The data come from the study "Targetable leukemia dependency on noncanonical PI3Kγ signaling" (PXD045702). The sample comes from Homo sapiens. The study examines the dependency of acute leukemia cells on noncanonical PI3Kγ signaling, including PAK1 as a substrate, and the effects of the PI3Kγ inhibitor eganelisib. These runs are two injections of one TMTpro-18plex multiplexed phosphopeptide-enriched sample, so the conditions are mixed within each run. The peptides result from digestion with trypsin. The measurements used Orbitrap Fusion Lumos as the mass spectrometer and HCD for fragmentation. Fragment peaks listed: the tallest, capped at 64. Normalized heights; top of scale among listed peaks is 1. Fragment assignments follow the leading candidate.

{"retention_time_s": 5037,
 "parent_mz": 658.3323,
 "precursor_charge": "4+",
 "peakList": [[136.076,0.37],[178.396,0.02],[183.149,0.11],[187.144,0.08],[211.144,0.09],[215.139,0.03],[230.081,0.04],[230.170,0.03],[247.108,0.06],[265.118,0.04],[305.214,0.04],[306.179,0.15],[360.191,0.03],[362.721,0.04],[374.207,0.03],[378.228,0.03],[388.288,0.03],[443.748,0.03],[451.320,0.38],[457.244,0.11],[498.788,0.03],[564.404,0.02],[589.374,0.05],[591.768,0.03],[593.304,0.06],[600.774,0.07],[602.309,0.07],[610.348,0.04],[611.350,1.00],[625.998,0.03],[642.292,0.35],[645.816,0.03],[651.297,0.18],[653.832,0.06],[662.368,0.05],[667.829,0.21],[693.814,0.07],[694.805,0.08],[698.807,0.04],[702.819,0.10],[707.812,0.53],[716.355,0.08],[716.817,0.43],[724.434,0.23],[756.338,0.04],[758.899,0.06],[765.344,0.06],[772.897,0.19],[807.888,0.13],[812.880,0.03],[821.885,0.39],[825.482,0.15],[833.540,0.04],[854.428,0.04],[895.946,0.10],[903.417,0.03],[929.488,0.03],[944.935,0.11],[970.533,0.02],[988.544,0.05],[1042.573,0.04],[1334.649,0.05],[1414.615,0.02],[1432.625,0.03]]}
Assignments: y1 +K(tmtpro) at 451.320; y2 +C(cam) at 611.350; y2 2+ at 306.179; y3 +L at 724.434; y3 2+ at 362.721; y4 +T at 825.482; y5 +Y at 988.544; b2 +(tmtpro)-RQ at 589.374; b7 2+ at 600.774; b8 2+ +T at 651.297; b9 +M at 1432.625; b9 2+ at 716.817; b10 2+ +P at 765.344; b11 2+ +L at 821.885; b12 2+ +Y at 903.417; y5-H2O at 970.533; b4-H3PO4 2+ at 378.228; b5-H3PO4 2+ at 443.748; b7-H2O 2+ at 591.768; b8-H3PO4 2+ at 602.309; b8-H2O 2+ at 642.292; b9-H3PO4 at 1334.649; b9-H2O at 1414.615; b9-H3PO4 2+ at 667.829; b9-H2O 2+ at 707.812; b10-H3PO4 2+ at 716.355; b10-H2O 2+ at 756.338; b11-H3PO4 2+ at 772.897; b11-H2O 2+ at 812.880; b12-H3PO4 2+ at 854.428; b13-H2O 2+ at 944.935; parent-H2O 4+ at 653.832; int PL-CO at 183.149; int TL-CO at 187.144; int PL at 211.144; int TL at 215.139; int YT-H2O at 247.108; int YT at 265.118; int PLY at 374.207; immonium Y at 136.076; whole tag at 305.214
Candidate: (tmtpro)-RQPS(ph)MSETMPLYTLC(cam)K(tmtpro)
Confidence: almost certain
Close rivals: -
Formula: C98[13C]14H187N24[15N]4O35PS3; Calculated mass: 2629.2964 Da; Precursor mass error: +1.4 ppm; Intensity explained: 84%; Cleavages seen: 10 of 15; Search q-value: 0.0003; Organism: Homo sapiens; Order taken from the database: R1-Q2, P3-E7